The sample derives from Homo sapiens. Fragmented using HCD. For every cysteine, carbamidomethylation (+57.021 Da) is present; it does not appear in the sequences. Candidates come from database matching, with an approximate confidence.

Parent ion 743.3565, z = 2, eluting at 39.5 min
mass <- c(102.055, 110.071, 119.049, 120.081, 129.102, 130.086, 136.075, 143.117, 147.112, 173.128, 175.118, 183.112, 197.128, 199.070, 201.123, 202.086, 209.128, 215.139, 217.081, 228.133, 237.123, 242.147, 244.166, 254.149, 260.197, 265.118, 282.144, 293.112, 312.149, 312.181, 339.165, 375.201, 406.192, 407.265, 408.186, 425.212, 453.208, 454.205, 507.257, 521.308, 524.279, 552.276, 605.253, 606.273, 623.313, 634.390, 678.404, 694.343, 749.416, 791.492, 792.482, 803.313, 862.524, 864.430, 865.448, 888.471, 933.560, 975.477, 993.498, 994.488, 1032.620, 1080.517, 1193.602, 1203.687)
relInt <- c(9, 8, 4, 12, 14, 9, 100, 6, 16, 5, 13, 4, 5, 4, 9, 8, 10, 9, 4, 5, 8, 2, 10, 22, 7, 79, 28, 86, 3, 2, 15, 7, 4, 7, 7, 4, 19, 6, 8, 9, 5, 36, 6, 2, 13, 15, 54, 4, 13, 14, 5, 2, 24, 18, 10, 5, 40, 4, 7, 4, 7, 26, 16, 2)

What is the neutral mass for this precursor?
In daltons, 1484.698, from (m/z − 1.00728) × 2.

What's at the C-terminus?
K, lysine.

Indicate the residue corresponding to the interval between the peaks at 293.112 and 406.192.
A difference of 113.080 is observed; it matches leucine or isoleucine (L/I), residue mass 113.084.

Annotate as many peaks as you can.
y1 +K (147.112); y2 +I (260.197); y3 +F (407.265); y4 +N (521.308); y5 +L (634.390); y6 +D (749.416); y9 +SEN[Deamidated] (1080.517); y10 +L (1193.602); b2 +YE (293.112); b3 +L (406.192); y1-H2O (129.102); y1-NH3 (130.086); y8-H2O (975.477); a2 (265.118); internal-LS-CO (173.128); internal-LS-H2O (183.112); internal-SE-H2O (199.070); internal-LS (201.123); internal-SE (217.081); internal-LN (228.133); internal-LNF (375.201); immonium E (102.055); immonium F (120.081); immonium Y (136.075)

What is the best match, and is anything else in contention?
YELSEN[Deamidated]DLNFIK (firm, 99%)

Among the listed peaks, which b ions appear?
b2 and b3.

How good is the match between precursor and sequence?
-3.4 ppm, based on a calculated m/z of 743.3590.

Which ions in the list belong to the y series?
y1, y2, y3, y4, y5, y6, y9 and y10.